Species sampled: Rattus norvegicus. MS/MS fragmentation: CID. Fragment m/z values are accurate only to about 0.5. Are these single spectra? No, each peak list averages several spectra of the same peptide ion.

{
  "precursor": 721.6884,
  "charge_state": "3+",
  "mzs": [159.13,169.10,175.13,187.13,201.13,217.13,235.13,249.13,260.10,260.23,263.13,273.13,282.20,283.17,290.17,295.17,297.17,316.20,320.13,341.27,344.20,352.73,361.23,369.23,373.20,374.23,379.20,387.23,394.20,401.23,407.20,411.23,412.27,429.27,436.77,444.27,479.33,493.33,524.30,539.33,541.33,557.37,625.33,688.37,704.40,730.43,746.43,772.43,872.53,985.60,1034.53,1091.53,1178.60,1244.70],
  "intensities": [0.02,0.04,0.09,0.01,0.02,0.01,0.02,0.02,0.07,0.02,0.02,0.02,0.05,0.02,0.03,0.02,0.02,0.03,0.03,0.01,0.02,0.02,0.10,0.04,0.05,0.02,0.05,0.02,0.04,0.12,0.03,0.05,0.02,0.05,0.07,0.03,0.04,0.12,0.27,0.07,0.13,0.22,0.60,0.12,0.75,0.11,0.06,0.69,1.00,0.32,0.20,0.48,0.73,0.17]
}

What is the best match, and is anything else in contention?
KGGQSVFPALSGDFFTYADR
Estimated probability: 0.99

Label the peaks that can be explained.
169.10 [b2-NH3] | 175.13 [y1] | 273.13 [y2-NH3] | 290.17 [y2] | 344.20 [y3-NH3] | 352.73 [b7^2+] | 361.23 [y3] | 401.23 [b8^2+] | 436.77 [b9^2+] | 493.33 [b10^2+] | 524.30 [y4] | 539.33 [b6-H2O] | 557.37 [b6] | 625.33 [y5] | 704.40 [b7] | 730.43 [y13^2+] | 772.43 [y6] | 872.53 [b9] | 985.60 [b10] | 1034.53 [y8] | 1091.53 [y9] | 1178.60 [y10] | 1244.70 [b13]

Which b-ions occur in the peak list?
b6, b7, b8, b9, b10 and b13.

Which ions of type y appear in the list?
y1, y2, y3, y4, y5, y6, y8, y9, y10 and y13.